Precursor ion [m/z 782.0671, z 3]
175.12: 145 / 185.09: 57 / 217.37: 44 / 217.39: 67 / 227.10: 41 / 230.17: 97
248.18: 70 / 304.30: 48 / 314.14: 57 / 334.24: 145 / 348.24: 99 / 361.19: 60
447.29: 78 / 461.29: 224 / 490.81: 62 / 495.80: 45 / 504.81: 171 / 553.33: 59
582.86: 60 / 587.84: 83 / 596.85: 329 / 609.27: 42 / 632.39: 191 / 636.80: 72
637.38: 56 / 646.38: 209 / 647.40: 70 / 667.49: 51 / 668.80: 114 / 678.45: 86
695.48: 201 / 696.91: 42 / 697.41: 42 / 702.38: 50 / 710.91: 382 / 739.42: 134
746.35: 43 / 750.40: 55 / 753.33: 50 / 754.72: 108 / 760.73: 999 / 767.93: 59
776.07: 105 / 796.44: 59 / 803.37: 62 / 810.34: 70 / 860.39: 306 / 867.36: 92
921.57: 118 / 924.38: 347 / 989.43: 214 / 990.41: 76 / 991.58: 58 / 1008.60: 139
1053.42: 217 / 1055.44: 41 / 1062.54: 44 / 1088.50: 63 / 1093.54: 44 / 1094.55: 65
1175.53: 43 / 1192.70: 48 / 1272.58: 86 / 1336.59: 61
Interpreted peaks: parent-CH4SO+++ = 760.73, b11++ = 710.91, y10 = 924.38, b9++ = 596.85, y10-CH4SO = 860.39, b6++ = 461.29, y11 = 1053.42, y11-CH4SO = 989.43, b10++ = 646.38, b4 = 695.48, b7++ = 504.81, y1 = 175.12, b7 = 1008.60, b12++ = 739.42, b6 = 921.57, y14++ = 668.80, parent-H2O+++ = 776.07, b4++ = 348.24, cleaved tag = 230.17, y9 = 867.36, b4-NH3 = 678.45, y14-CH4SO = 1272.58, b9-H2O++ = 587.84, y14-CH4SO++ = 636.80, y8 = 810.34, y12-CH4SO = 1088.50, y9-CH4SO = 803.37, y14 = 1336.59, b8++ = 553.33, b13++ = 767.93, b14++ = 796.44, b7-NH3 = 991.58, int(PES) = 314.14, int(SP) = 185.09, b10-H2O++ = 637.38, y7 = 753.33, b9 = 1192.70, b7-H2O++ = 495.80, y13-CH4SO = 1175.53, y5 = 609.27, int(PE) = 227.10
Suggested sequence: (+229.16)-RVPIPESPSVEGGGGSGTM(+15.99)ER, probability 99%
Theoretical neutral mass: 2343.1692 Da
Cleavages seen: 12 of 20
From protein: A-kinase anchoring protein 9 (Akap9, A0A0G2K548)
Measured neutral mass: 2343.179 Da
Residues the ladder does not order: R1-I4, P5-E6, G15-S16, G17-E20

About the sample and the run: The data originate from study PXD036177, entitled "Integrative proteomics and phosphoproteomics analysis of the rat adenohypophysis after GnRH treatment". Sample species: Rattus norvegicus. Conditions of this sample: material: adenohypophysis; multiplexed conditions: negative control and GnRH (gonadorelin) treated. The peptides come from proteins digested with trypsin. Acquisition: HCD on Q Exactive HF.